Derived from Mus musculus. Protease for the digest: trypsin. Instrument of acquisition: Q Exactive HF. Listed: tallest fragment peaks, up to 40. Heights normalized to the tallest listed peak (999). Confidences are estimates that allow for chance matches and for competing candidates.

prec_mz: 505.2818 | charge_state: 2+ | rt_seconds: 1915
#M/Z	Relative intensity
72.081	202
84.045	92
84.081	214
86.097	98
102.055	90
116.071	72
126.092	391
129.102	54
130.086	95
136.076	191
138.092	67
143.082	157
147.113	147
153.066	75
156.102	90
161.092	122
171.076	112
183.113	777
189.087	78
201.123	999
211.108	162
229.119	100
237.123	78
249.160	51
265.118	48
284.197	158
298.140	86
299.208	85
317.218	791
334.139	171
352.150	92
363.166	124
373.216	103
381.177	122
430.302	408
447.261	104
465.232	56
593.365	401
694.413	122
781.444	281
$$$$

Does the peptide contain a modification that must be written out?
Yes. To report: acetylation on K7.

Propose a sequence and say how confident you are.
EVSTYIK[Acetyl]K - 99%

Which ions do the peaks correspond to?
72.081 is imm. V, 84.045 is imm. E-18, 84.081 is imm. K-17, 86.097 is imm. L/I, 102.055 is a1, 126.092 is imm. K(ac)-17, 129.102 is y1-18, 130.086 is y1-17, 136.076 is imm. Y, 147.113 is y1, 161.092 is internal ST-28, 171.076 is internal ST-18, 189.087 is internal ST, 201.123 is a2, 211.108 is b2-18, 229.119 is b2, 237.123 is internal TY-28, 265.118 is internal TY, 284.197 is internal IK[Acetyl], 298.140 is b3-18, 299.208 is y2-18, 317.218 is y2, 334.139 is internal STY-18, 352.150 is internal STY, 430.302 is y3, 447.261 is internal YIK[Acetyl], 465.232 is internal STYI, 593.365 is y4, 694.413 is y5, 781.444 is y6

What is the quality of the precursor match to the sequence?
The error is -0.1 ppm, given a calculated m/z of 505.2819.